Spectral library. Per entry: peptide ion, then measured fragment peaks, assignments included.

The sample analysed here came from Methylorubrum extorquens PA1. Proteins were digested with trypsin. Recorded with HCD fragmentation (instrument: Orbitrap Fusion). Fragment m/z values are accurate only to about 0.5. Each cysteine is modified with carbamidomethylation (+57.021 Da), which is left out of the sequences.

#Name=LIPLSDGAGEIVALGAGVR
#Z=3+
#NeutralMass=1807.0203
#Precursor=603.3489
M/Z | INTENSITY % | label
---: | ---: | ---:
459.3 | 100.0 | y(5)
643.3 | 51.9 | y(7)
572.4 | 40.2 | y(6)
727.4 | 34.9 | 
470.1 | 34.2 | 
420.7 | 32.4 | 
199.1 | 29.4 | a(2)
594.3 | 29.4 | 
460.4 | 26.4 | y(5) isotope
644.5 | 25.8 | y(7) isotope
598.8 | 24.5 | 
742.6 | 21.3 | y(8)
402.1 | 20.8 | y(4)
540.5 | 20.4 | 
840.5 | 19.8 | 
573.4 | 19.3 | y(6) isotope
175.2 | 18.9 | y(1)
841.5 | 17.4 | 
743.5 | 16.2 | 
606.1 | 14.1 | 
185.2 | 14.1 | 
562.5 | 13.6 | 
597.9 | 12.6 | 
663.3 | 12.5 | 
331.2 | 12.2 | y(3)
548.4 | 12.2 | 
1011.8 | 11.9 | 
227.1 | 11.3 | b(2)
585.3 | 11.0 | y(13)(2+)
792.3 | 11.0 | 
709.2 | 10.6 | 
518.7 | 10.3 | 
595.0 | 9.9 | 
458.5 | 9.7 | 
413.3 | 9.7 | 
470.9 | 9.5 | 
940.5 | 9.4 | 
535.3 | 9.3 | 
482.2 | 9.2 | 
791.5 | 9.2 | y(17)(2+)
183.1 | 9.1 | 
528.4 | 9.0 | 
286.7 | 8.8 | y(6)(2+)
752.3 | 8.8 | 
856.6 | 8.6 | 
750.5 | 8.5 | 
443.5 | 8.3 | 
642.2 | 8.3 | 
533.9 | 8.3 | b(11)(2+)
499.3 | 8.1 | 
120.2 | 7.9 | 
541.3 | 7.9 | 
744.5 | 7.7 | 
159.1 | 7.7 | 
302.1 | 7.7 | 
385.1 | 7.3 | y(4)-NH3
421.8 | 7.2 | 
187.1 | 7.1 | 
544.7 | 7.0 | 
171.2 | 6.9 | 
556.4 | 6.9 | 
509.2 | 6.8 | 
157.1 | 6.7 | y(1)-H2O
575.9 | 6.7 | 
Confidence in the match: high

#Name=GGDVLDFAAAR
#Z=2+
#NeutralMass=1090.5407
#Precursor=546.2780
M/Z | INTENSITY % | label
---: | ---: | ---:
650.4 | 100.0 | y(6)
301.3 | 56.0 | 
230.0 | 55.3 | b(3)
763.5 | 53.0 | y(7)
764.5 | 52.5 | 
651.4 | 39.8 | y(6) isotope
535.3 | 39.7 | y(5)
537.4 | 28.5 | precursor-H2O(2+)
187.2 | 28.1 | 
329.0 | 27.2 | b(4)
159.2 | 24.9 | 
536.6 | 20.5 | 
317.2 | 17.6 | y(3)
343.1 | 17.1 | 
175.3 | 16.7 | y(1)
388.2 | 13.4 | y(4)
396.2 | 12.8 | 
185.2 | 12.6 | 
414.2 | 12.2 | 
608.5 | 12.0 | 
633.5 | 11.7 | 
538.5 | 11.6 | 
397.1 | 11.5 | 
288.0 | 11.0 | 
129.2 | 10.9 | 
120.2 | 10.7 | imm. F
201.1 | 10.6 | 
270.1 | 9.6 | 
283.1 | 9.6 | 
387.2 | 9.4 | 
231.1 | 9.3 | 
504.3 | 8.8 | 
330.4 | 8.7 | 
302.2 | 8.4 | 
173.0 | 8.3 | 
410.1 | 8.0 | 
272.2 | 7.8 | 
381.1 | 7.5 | 
765.4 | 7.3 | 
458.5 | 7.3 | 
778.5 | 7.1 | 
551.2 | 7.0 | 
286.2 | 7.0 | 
605.4 | 7.0 | 
389.3 | 6.9 | 
862.6 | 6.6 | y(8)
707.2 | 6.4 | 
245.2 | 6.4 | 
371.2 | 6.0 | y(4)-NH3
442.2 | 6.0 | b(5)
157.1 | 6.0 | y(1)-H2O
527.7 | 6.0 | 
590.6 | 6.0 | 
160.1 | 5.9 | 
806.4 | 5.9 | 
262.9 | 5.6 | 
587.1 | 5.5 | 
716.1 | 5.4 | 
415.3 | 5.3 | 
437.0 | 5.2 | 
731.3 | 5.2 | 
158.1 | 5.2 | 
246.2 | 5.2 | 
370.2 | 5.1 | y(4)-H2O
Confidence in the match: high